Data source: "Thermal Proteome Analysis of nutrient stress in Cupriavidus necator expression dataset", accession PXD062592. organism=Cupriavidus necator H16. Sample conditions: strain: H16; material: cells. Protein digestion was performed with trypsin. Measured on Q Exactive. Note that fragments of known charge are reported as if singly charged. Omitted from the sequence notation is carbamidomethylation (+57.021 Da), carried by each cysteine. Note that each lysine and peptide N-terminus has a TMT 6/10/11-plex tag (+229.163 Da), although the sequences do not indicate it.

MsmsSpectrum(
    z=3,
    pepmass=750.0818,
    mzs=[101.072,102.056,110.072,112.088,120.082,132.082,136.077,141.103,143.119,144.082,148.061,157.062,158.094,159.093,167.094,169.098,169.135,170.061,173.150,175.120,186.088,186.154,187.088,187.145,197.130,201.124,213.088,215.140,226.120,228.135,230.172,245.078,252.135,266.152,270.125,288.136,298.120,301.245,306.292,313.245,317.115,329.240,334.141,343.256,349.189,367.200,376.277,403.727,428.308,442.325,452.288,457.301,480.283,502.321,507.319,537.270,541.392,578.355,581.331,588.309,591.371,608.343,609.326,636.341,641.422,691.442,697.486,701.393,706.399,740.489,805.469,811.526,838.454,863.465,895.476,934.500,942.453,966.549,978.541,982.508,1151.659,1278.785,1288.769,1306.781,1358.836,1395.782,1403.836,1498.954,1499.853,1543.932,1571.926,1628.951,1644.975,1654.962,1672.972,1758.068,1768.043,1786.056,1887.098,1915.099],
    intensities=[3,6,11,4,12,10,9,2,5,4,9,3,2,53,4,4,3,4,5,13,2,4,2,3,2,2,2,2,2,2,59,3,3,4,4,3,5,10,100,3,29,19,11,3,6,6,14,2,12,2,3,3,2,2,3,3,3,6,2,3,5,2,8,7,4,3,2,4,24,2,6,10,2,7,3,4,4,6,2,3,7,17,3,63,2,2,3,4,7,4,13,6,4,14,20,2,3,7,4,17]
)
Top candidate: VVYDVSGKPPATIEWE [0.99]
Formula: C99[13C]8H164N20[15N]2O30
Calculated monoisotopic mass: 2247.2193 Da
Mass error: +1.9 ppm
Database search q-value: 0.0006
Protein's organism: Cupriavidus necator
Precursor neutral mass: 2247.224 Da
Residues the ladder does not order: S6-K8, P10-A11
Peak labels: 102.06 = immonium E, 136.08 = immonium Y, 148.06 = y1, 159.09 = immonium W, 230.17 = whole tag, 266.15 = internal PPA, 301.25 = a1, 329.24 = b1, 334.14 = y2, 367.20 = internal PPAT, 428.31 = b2, 480.28 = internal PPATI, 502.32 = internal SGK, 591.37 = b3, 609.33 = internal PPATIE, 706.40 = b4, 805.47 = b5, 942.45 = y8, 1278.79 = a8, 1288.77 = b8-H2O, 1306.78 = b8, 1403.84 = b9, 1543.93 = a11, 1571.93 = b11, 1644.98 = a12, 1654.96 = b12-H2O, 1672.97 = b12, 1758.07 = a13, 1768.04 = b13-H2O, 1786.06 = b13, 1887.10 = a14, 1915.10 = b14